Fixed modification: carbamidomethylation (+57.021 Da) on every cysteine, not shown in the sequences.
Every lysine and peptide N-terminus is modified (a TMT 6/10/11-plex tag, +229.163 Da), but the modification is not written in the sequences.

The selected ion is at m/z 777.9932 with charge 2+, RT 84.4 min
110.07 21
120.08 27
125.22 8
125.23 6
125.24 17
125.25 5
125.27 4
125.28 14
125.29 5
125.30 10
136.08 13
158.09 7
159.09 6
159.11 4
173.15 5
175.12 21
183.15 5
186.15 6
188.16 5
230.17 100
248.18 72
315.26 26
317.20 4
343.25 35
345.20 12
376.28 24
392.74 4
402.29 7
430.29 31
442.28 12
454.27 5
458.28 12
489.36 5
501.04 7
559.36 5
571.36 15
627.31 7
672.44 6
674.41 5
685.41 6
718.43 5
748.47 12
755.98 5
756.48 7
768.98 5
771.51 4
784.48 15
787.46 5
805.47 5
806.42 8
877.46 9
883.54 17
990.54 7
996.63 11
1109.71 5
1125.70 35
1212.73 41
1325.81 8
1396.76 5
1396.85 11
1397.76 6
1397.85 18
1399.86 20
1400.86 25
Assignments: 175.12 y1 +R, 559.36 y5, 672.44 y6 +I, 771.51 y7 +V, 1125.70 y11, 1212.73 y12 +S, 343.25 b1 +I, 430.29 b2 +S, 685.41 b5 +PGT, 784.48 b6 +V, 883.54 b7 +V, 996.63 b8 +I, 1109.71 b9 +L, 158.09 y1-NH3, 315.26 a1, 402.29 a2, 756.48 a6, 768.98 prec-H2O 2+, 454.27 PGTVV internal, 230.17 whole tag
Interpretation: ISPGTVVILLTGR (confident, 99%)
Modifications: only the fixed ones
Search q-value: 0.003
Source protein: Large ribosomal subunit protein eL6 (rpl6, A0A8C4ZEL1)
Species: Gadus morhua
Cleavage: one end was not made by the enzyme

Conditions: The sample originates from Gadus morhua. Conditions of this sample: material: liver. The digest was prepared with trypsin. Data were collected with HCD fragmentation on Q Exactive.